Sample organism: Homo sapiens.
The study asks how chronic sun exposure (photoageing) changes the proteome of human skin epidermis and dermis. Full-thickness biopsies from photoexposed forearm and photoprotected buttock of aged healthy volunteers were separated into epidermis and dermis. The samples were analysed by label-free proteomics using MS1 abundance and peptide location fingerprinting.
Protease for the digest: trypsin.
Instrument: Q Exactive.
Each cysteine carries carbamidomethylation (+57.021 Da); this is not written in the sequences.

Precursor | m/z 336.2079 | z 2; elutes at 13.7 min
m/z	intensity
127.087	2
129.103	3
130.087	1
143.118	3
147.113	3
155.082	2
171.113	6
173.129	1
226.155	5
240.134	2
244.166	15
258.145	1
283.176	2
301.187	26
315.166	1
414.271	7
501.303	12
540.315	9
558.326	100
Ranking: {"IGSIGPK": 0.99}
Modified residues: none | Elemental formula: C30H54N8O9 | Calculated monoisotopic mass: 670.4014 Da | Mass error: -0.2 ppm | Bond coverage: 6 of 6 | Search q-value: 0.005 | Specificity: one end was not made by the enzyme
Marked peaks:
127.087	2	int GP-CO
129.103	3	y1-H2O
130.087	1	y1-NH3
143.118	3	a2
147.113	3	y1
155.082	2	int GP
171.113	6	b2
173.129	1	?
226.155	5	y2-H2O
240.134	2	b3-H2O
244.166	15	y2
258.145	1	b3
283.176	2	y3-H2O
301.187	26	y3
315.166	1	int GSIG
414.271	7	y4
501.303	12	y5
540.315	9	y6-H2O
558.326	100	y6